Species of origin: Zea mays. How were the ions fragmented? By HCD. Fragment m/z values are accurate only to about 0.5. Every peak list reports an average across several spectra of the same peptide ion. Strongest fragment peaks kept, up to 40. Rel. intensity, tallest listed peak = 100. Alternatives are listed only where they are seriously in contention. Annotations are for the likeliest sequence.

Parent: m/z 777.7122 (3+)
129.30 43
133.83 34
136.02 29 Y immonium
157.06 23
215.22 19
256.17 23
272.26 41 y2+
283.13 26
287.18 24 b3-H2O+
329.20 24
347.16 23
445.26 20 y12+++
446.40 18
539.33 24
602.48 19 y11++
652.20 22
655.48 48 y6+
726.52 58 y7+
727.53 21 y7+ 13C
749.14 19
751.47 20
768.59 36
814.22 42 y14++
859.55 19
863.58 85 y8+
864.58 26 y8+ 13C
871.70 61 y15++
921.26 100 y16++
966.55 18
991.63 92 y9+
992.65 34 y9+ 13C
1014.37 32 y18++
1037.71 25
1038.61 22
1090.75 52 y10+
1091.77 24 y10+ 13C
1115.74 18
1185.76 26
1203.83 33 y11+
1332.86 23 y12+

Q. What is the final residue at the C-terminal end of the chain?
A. Arginine (R)

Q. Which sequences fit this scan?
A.
  GSC(+57.02)SVVDMYELVQHAGNVLPR (prob. 99%)

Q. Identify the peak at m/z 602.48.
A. Identity of m/z 602.48: y11++ - the last 11 residues (LVQHAGNVLPR), charge 2+.

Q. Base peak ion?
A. At m/z 921.26: y16++, corresponding to the last 16 residues (VDMYELVQHAGNVLPR), charge 2+.